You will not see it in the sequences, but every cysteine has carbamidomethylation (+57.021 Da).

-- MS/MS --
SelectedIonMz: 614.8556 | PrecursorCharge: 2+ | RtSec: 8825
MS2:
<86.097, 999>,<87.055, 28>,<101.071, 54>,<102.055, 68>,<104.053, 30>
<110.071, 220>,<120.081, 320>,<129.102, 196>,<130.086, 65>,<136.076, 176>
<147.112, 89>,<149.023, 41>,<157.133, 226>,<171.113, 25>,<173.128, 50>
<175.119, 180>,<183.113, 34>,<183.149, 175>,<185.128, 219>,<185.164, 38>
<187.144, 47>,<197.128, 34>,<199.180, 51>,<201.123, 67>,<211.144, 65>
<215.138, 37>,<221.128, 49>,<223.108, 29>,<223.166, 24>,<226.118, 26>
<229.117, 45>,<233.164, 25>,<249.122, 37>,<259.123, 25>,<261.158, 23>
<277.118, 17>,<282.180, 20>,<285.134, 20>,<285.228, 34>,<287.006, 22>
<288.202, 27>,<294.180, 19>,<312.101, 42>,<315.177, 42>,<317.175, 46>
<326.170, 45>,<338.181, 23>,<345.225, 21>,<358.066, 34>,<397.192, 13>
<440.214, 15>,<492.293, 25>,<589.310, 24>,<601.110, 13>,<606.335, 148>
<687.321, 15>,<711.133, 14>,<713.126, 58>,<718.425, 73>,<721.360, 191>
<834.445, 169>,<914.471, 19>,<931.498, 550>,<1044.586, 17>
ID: ALLPLDNFGLR
Confidence in the match: 99%
Also possible: -
Mods: none
Theoretical neutral mass: 1227.6976 Da
Mass error: -0.7 ppm
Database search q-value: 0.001
Protein's organism: Schistosoma mansoni
Observed mass: 1227.697 Da
Termini: one end was not made by the enzyme
Labelled peaks: {"86.097": "imm. L/I", "87.055": "imm. N", "120.081": "imm. F", "157.133": "a2", "171.113": "int. GL", "175.119": "y1", "183.149": "int. LP-CO", "185.128": "b2", "201.123": "int. LD-CO", "211.144": "int. LP", "229.117": "int. LD", "288.202": "y2", "326.170": "int. PLD", "345.225": "y3", "440.214": "int. PLDN", "492.293": "y4", "589.310": "y5-NH3", "606.335": "y5", "721.360": "y6", "834.445": "y7", "914.471": "y8-NH3", "931.498": "y8", "1044.586": "y9"}

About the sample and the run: The sample under study is from Schistosoma mansoni. Proteolysis: trypsin.